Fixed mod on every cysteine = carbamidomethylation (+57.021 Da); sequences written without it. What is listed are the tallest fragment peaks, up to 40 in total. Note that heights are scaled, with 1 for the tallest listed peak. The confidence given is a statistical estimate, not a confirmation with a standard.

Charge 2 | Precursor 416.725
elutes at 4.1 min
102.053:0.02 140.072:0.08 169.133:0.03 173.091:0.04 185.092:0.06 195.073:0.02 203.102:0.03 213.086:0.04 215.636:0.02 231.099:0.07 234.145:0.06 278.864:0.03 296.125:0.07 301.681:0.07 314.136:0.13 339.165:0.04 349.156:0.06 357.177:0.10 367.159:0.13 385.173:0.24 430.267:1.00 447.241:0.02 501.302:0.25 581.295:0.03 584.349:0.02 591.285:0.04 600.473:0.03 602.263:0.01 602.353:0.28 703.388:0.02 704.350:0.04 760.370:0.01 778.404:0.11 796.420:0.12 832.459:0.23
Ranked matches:
1. ETTAPVSK, probability 99%
Elemental formula: C35H61N9O14
Intensity explained: 65%
Backbone bonds with an ion: 5 of 7
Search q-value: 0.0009
Order not fixed by the main ion series: P5-V6, S7-K8
Marked peaks:
102.053: a1
173.091: int TA
203.102: a2
213.086: b2-H2O
215.636: y4^2+
231.099: b2
234.145: y2
301.681: y6^2+
314.136: b3-H2O
385.173: b4-H2O
430.267: y4
501.302: y5
581.295: b6-H2O
584.349: y6-H2O
602.353: y6
703.388: y7

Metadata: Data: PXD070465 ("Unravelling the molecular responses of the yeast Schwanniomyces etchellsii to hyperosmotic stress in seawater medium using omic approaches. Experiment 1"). Conditions of this sample: organism: Schwanniomyces etchellsii; strain: CECT 11406; material: yeast cells. Digestion of the proteins employed trypsin. Instrument of acquisition: TripleTOF 6600+.